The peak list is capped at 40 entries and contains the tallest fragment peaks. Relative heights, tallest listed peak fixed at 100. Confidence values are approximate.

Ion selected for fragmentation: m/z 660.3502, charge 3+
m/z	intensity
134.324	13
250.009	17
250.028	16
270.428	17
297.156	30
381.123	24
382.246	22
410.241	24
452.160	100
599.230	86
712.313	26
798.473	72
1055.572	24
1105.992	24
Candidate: [Carbamidomethyl]-C[Carbamidomethyl]YAFLLVQEPAQIIEK, 0.40
Interpreted peaks: 297.156 [int PAQ], 381.123 [b2], 410.241 [int PAQI], 452.160 [b3], 599.230 [b4], 712.313 [b5], 798.473 [y7], 1055.572 [y9]

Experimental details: Sample origin: Mus musculus. Recorded for this sample: material: soleus muscle fiber sarcoplasm, laser-microdissected; extract: tryptic digest. The digesting enzyme was trypsin. Instrument used: Q Exactive.